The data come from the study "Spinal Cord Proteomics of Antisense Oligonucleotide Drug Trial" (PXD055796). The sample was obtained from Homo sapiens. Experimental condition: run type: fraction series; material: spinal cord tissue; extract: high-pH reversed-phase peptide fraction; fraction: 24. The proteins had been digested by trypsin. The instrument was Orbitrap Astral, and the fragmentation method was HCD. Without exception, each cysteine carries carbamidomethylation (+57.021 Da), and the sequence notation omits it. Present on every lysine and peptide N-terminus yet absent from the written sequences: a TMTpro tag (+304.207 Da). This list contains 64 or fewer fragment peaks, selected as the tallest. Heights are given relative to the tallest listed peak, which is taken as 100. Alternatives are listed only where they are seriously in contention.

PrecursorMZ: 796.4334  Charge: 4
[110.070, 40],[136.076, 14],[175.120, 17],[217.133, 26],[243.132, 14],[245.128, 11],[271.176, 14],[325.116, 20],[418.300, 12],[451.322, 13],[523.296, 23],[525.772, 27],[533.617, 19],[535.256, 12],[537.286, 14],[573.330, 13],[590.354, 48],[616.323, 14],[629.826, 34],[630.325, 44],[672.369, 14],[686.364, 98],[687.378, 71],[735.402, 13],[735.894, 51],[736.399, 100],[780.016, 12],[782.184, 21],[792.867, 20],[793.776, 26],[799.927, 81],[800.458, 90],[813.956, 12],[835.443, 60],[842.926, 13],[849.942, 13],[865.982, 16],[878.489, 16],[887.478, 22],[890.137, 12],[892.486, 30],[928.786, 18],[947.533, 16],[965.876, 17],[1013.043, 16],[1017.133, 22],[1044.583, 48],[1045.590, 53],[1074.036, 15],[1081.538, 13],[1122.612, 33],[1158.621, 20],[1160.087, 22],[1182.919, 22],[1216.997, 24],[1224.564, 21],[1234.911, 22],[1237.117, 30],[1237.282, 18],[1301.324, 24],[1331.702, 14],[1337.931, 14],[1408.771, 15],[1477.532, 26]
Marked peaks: imm H = 110.070 | imm Y = 136.076 | y1 = 175.120 | int PF-CO = 217.133 | int IE = 243.132 | int PF = 245.128 | y2-NH3 = 271.176 | b1 = 418.300 | y5 = 573.330 | b3 = 590.354 | b9^2 = 629.826 | b9^2 13C = 630.325 | b10^2 = 686.364 | y6 = 687.378 | b11^2 = 735.894 | b12^2 = 799.927 | y7 = 800.458 | b13^2 = 835.443 | b6 = 887.478 | y8 = 947.533 | b16^2 = 1013.043 | y9 = 1044.583 | y9 13C = 1045.590 | y10 = 1158.621
Proposed peptide: LGDPAEYAHLVQAIIENPFLNGEVIR, firm, 99%
Precursor mass error: -1.6 ppm | Intensity explained: 52% | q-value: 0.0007 | From protein: 3-hydroxyacyl-CoA dehydrogenase type-2 (HSD17B10, Q99714) | Residues: 227-252 | Order not shown by the fragments: G2-D3, P4-E6, Y7-H9, I14-E16, G22-I25